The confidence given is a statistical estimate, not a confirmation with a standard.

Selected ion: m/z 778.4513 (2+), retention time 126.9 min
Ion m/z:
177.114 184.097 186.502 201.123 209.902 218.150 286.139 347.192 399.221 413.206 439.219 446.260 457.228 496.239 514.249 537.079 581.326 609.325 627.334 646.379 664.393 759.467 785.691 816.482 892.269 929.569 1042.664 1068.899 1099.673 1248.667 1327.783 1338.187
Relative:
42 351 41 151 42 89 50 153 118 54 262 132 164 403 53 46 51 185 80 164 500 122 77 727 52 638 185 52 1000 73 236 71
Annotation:
y11+ 1099.673
y8+ 816.482
y9+ 929.569
y12++ 664.393
b4-H2O+ 496.239
b3-H2O+ 439.219
y12+ 1327.783
b5-H2O+ 609.325
b3+ 457.228
y6+ 646.379
y3+ 347.192
a2+ 201.123
y4+ 446.260
y7+ 759.467
b7++ 399.221
y2+ 218.150
b5+ 627.334
b4+ 514.249
K[Succinyl]G internal 286.139
Candidate peptides: {"EVK[Succinyl]GLLGLSLVEAK": 0.99}
PTMs: succinylation on K3; Calculated monoisotopic mass: 1554.8869 Da; Mass error: +0.8 ppm; Matched intensity: 82%; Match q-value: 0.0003; From protein: Large ribosomal subunit protein bL12m (MNP1, P53163); Protein's organism: Saccharomyces cerevisiae; Neutral mass: 1554.888 Da; Order not shown by the fragments: E1-V2, S9-L10, A13-K14

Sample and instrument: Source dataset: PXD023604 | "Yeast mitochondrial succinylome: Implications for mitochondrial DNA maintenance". Sampled organism(s): Saccharomyces cerevisiae. The study maps lysine succinylation of proteins in purified mitochondria of Saccharomyces cerevisiae. Mitoplasts from wild type and an LSC1 deletion strain (succinyl-CoA ligase subunit) were analysed in biological triplicates, with anti-succinyllysine enrichment and a protein background aliquot. Sample details: material: mitochondria (mitoplasts); genotype: wild type; extract: anti-succinyllysine enrichment. Enzyme: trypsin. These are HCD spectra acquired on LTQ Orbitrap Elite.